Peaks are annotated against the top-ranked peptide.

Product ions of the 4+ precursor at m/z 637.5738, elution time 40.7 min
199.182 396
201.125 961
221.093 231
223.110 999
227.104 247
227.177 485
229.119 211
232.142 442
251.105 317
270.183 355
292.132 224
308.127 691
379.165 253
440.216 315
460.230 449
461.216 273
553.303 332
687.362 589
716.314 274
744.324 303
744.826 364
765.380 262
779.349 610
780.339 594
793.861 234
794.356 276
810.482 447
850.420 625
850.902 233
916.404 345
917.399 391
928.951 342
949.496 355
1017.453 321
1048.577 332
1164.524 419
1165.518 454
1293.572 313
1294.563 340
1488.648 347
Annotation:
232.142	y2+ +GR
460.230	y4+ +NN
779.349	y7+ +GFD
916.404	y8+ +H
1017.453	y9+ +T
1164.524	y10+ +F
1293.572	y11+ +E
744.324	y13++ +GH
793.861	y14++ +V
201.125	b2+ +SL
270.183	internal IGV
292.132	internal YGA
308.127	internal SYG
379.165	internal SYGA
744.826	y13++ iso1
794.356	y14++ iso1
917.399	y8+ iso1
1165.518	y10+ iso1
Call: SLSYGAIGVIVGHEFTHGFDNNGR
Estimated confidence: 90%
Mods: none
Molecular formula: C113H167N33O35
Precursor error: +14.1 ppm
Bonds covered: 10 of 23
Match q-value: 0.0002
Stretches of unproven order: S1-L2, S3-I10, G12-H13, G18-D20, G23-R24

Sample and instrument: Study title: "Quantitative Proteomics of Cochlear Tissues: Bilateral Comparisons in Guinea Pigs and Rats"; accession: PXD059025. Species listed for the study: Rattus norvegicus and Cavia porcellus. Sample conditions: run type: fraction series; material: cochlea (whole tissue); health: healthy; extract: SDS-PAGE in-gel trypsin digest; fraction: gel slice 2. Digestion of the proteins employed trypsin. Mass spectrometer: Q Exactive. Fragmentation method: HCD.